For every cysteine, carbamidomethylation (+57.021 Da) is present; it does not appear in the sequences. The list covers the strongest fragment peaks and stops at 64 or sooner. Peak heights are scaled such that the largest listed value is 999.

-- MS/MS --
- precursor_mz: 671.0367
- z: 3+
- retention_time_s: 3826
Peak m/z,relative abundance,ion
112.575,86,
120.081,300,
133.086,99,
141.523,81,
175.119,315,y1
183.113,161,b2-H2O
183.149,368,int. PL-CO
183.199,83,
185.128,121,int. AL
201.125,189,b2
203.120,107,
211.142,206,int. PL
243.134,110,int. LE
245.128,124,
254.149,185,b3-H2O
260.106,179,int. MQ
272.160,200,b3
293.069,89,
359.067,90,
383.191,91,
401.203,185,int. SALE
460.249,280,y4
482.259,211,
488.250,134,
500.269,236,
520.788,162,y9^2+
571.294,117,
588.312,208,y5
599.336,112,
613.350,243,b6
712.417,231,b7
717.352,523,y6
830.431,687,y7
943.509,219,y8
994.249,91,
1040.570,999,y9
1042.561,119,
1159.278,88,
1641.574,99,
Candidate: ISALEVVMQPLLEQGVER
Estimated confidence: high, 98%
Formula: C88H151N23O28S; Precursor error: +3.1 ppm; Intensity explained: 71%; Neutral mass: 2010.088 Da; Residues whose order the peaks leave open: I1-S2, L4-V6, M8-Q9, G15-E17

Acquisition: Proteins were digested with trypsin. The peptide ions were fragmented by HCD; the mass spectrometer was Q Exactive.